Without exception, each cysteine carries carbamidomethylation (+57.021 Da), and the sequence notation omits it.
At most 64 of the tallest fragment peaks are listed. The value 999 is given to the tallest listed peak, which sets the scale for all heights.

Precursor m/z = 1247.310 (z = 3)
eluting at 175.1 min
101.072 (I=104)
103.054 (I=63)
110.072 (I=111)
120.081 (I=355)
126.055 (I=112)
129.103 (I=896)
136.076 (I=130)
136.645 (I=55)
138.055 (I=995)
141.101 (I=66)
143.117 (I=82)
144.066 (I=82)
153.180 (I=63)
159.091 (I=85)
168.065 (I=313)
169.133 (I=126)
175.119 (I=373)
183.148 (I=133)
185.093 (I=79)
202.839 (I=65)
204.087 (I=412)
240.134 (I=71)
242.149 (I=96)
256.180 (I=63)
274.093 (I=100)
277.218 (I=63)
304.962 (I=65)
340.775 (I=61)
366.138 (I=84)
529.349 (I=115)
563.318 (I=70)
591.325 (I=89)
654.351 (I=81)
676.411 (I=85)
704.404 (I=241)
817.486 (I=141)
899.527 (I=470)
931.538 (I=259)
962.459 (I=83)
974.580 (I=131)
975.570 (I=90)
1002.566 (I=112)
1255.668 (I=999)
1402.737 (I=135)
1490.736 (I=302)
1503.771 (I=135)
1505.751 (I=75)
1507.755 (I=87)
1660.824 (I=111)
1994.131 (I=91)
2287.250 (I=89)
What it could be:
1) RVYATILNAGTNTDGFKEQGVTFPSGDIQEQLIR via the M+1 peak [fairly confident, 90%]
Modifications: none
Formula: C164H260N46O54
Calculated mass: 3737.9013 Da
Share of listed intensity explained: 49%
Backbone bonds with an ion: 14 of 33
Source protein: Fatty acid synthase (FASN, P49327)
Protein positions: 241-274
Species: Homo sapiens
Observed mass: 3738.908 Da (M+1 peak)
Stretches of unproven order: R1-V2, A4-T5, G10-D14, G15-V21, P24-D27, I28-E30, Q31-I33
Peak labels:
101.072 (I=104) immonium Q
103.054 (I=63) unassigned
110.072 (I=111) unassigned
120.081 (I=355) b2-NH3++
126.055 (I=112) unassigned
129.103 (I=896) unassigned
136.076 (I=130) immonium Y
136.645 (I=55) unassigned
138.055 (I=995) unassigned
141.101 (I=66) unassigned
143.117 (I=82) unassigned
144.066 (I=82) unassigned
153.180 (I=63) unassigned
159.091 (I=85) unassigned
168.065 (I=313) unassigned
169.133 (I=126) unassigned
175.119 (I=373) y1
183.148 (I=133) unassigned
185.093 (I=79) PS internal
202.839 (I=65) unassigned
204.087 (I=412) unassigned
240.134 (I=71) unassigned
242.149 (I=96) IQ internal
256.180 (I=63) b2
274.093 (I=100) unassigned
277.218 (I=63) unassigned
304.962 (I=65) unassigned
340.775 (I=61) unassigned
366.138 (I=84) unassigned
529.349 (I=115) y4
563.318 (I=70) unassigned
591.325 (I=89) b5
654.351 (I=81) unassigned
676.411 (I=85) a6
704.404 (I=241) b6
817.486 (I=141) b7
899.527 (I=470) y7
931.538 (I=259) b8
962.459 (I=83) unassigned
974.580 (I=131) a9
975.570 (I=90) unassigned
1002.566 (I=112) b9
1255.668 (I=999) y11
1402.737 (I=135) y12
1490.736 (I=302) b14
1503.771 (I=135) y13
1505.751 (I=75) unassigned
1507.755 (I=87) unassigned
1660.824 (I=111) y31++
1994.131 (I=91) unassigned
2287.250 (I=89) unassigned

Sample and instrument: The sample analysed here came from Homo sapiens. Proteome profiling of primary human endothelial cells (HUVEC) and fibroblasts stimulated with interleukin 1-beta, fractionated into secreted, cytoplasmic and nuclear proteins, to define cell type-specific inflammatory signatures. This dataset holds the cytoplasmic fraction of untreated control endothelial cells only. The sample: strain: HUVEC (primary human umbilical vein endothelial cells); material: endothelial cells; extract: cytoplasmic protein fraction; treatment: untreated control; method: Q Exactive, data-dependent acquisition, label-free. Enzyme: trypsin. Fragmentation was carried out by HCD.